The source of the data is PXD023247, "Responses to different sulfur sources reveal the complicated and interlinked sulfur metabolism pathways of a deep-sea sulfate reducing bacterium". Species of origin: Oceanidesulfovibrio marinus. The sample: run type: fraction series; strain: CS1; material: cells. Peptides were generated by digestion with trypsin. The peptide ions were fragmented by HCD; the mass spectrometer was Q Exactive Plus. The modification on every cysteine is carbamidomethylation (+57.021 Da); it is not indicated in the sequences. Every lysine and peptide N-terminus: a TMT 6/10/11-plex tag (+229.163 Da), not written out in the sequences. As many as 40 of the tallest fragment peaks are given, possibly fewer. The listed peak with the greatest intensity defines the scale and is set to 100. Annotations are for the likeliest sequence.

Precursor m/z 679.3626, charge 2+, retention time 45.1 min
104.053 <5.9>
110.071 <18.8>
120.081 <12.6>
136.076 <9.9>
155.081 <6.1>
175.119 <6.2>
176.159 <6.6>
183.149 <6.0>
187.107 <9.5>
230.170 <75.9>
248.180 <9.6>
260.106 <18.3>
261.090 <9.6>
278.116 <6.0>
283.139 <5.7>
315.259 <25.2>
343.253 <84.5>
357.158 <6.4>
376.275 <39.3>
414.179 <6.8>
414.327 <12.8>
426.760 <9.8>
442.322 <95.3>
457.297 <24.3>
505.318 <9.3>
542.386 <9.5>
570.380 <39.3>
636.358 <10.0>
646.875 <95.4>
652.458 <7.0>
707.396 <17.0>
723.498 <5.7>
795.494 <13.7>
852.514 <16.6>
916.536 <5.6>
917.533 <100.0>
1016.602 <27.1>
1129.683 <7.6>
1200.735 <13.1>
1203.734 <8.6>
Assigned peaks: y2 (278.116), b2 (457.297), b3 (570.380), b5 (795.494), b6 (852.514), y2-H2O (260.106), y2-NH3 (261.090), a3 (542.386), imm(M) (104.053), whole tag (230.170)
Top candidate: VQIPQGPMQM
Certainty: fairly high
Modifications: only the fixed ones
Calculated mass: 1356.7097 Da
From protein: Carbon monoxide dehydrogenase (cooS, A0ABX6NDV2)
Specificity: one end was not made by the enzyme